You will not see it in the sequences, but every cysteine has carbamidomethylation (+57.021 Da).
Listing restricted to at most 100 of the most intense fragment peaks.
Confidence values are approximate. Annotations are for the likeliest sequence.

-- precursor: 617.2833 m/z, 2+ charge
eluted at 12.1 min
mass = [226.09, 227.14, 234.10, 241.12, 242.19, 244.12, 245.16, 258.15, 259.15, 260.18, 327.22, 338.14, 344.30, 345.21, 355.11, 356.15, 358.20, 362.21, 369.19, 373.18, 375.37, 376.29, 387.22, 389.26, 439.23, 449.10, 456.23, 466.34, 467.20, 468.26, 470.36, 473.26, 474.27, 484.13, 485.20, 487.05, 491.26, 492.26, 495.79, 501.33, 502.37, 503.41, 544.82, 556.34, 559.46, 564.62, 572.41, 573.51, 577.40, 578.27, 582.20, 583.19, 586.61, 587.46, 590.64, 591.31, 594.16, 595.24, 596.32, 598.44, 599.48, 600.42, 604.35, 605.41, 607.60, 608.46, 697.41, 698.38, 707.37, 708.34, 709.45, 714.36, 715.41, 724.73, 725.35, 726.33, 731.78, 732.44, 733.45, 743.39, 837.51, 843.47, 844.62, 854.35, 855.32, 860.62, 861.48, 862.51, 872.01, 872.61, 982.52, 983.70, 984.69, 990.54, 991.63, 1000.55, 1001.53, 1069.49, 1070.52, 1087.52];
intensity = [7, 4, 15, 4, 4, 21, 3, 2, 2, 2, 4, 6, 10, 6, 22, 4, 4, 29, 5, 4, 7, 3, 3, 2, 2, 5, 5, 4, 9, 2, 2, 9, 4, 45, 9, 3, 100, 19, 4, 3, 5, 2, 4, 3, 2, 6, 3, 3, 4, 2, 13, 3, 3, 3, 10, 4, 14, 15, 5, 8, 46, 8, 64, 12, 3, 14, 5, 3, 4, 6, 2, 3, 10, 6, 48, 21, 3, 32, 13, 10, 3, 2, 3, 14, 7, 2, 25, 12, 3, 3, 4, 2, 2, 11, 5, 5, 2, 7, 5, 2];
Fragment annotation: 234.10 is y2+; 362.21 is y3+; 491.26 is y4+; 604.35 is y5+; 732.44 is y6+; 861.48 is y7+; 990.54 is y8+; 244.12 is b2+; 373.18 is b3+; 743.39 is b6+; 1000.55 is b8+; 344.30 is y3-H2O+; 473.26 is y4-H2O+; 714.36 is y6-H2O+; 715.41 is y6-NH3+; 843.47 is y7-H2O+; 226.09 is b2-H2O+; 355.11 is b3-H2O+; 484.13 is b4-H2O+; 725.35 is b6-H2O+; 854.35 is b7-H2O+; 982.52 is b8-H2O+; 1069.49 is b9-H2O+; 608.46 is p-H2O++; 492.26 is y4+ isotope; 605.41 is y5+ isotope; 733.45 is y6+ isotope; 862.51 is y7+ isotope; 983.70 is b8-H2O+ isotope; 991.63 is y8+ isotope; 1001.53 is b8+ isotope
Assignment: ENEEQIEQSK
Confidence: 99%
Elemental formula: C49H80N14O23; Theoretical neutral mass: 1232.5521 Da; Error: -0.0 ppm; Intensity explained: 61%; Bonds covered: 7 of 9; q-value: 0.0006; Protein: Uncharacterized protein YkzI (ykzI, O31719); Neutral mass: 1232.552 Da

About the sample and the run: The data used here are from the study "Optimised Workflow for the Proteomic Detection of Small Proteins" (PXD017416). Sample: Bacillus subtilis subsp. subtilis str. 168. Sample conditions: strain: 168 trp+; material: cells (intracellular proteins); extract: Lys-C digest; method: LTQ Orbitrap Elite, CID. Tandem mass spectra were obtained by CID. Fragment tolerance: 0.5 m/z.